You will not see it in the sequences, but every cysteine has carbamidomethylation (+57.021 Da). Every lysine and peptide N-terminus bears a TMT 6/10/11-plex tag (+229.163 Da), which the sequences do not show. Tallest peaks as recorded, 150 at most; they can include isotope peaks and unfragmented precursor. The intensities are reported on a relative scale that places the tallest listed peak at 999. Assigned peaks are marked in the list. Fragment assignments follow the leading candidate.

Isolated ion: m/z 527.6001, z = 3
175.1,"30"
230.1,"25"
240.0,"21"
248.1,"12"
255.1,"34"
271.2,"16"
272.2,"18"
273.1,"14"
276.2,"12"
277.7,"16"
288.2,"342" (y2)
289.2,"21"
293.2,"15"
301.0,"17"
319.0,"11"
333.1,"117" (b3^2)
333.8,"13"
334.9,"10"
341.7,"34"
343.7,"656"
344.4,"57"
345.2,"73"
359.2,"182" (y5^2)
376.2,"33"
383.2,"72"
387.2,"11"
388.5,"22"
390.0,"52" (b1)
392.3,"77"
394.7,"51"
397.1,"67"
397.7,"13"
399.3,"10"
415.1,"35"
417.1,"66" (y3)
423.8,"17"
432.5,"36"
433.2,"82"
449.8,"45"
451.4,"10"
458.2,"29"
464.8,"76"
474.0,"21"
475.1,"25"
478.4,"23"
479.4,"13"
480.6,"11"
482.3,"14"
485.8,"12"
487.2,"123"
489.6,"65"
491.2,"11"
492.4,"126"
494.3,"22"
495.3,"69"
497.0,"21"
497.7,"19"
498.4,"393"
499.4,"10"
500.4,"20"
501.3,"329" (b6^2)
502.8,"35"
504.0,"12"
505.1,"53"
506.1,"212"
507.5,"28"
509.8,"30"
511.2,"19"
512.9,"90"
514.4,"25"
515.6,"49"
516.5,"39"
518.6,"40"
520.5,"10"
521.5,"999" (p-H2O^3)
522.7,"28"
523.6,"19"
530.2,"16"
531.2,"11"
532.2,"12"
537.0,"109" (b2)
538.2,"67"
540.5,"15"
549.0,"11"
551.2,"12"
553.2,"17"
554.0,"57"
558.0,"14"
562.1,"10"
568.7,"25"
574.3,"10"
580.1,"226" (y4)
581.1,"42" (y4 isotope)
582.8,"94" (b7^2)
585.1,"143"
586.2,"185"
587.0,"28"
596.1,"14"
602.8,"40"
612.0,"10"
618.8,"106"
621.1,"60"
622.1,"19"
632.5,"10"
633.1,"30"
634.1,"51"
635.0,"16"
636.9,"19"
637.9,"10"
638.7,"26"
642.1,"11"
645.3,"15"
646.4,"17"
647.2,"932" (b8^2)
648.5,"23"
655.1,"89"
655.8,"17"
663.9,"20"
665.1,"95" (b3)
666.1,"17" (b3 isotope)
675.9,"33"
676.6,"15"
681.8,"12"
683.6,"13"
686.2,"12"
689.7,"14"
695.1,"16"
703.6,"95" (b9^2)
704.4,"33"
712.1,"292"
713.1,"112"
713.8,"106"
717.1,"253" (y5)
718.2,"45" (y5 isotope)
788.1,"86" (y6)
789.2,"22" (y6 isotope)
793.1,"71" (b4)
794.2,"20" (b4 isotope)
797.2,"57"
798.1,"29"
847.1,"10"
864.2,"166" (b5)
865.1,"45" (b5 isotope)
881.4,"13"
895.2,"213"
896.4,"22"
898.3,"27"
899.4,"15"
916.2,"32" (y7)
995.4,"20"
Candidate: CFQQAHYEIR (0.99)
PTMs: only the fixed ones; Precursor error: +1.0 ppm; From protein: CRK SH3-binding GNRP (Rapgef1, Q3UHC1); Precursor neutral mass: 1579.778 Da

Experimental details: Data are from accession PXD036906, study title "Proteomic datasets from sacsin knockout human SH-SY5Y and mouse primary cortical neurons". The sample under study is from Mus musculus. Protein digestion was performed with trypsin. Fragmentation by CID. Fragment tolerance: 0.5 m/z.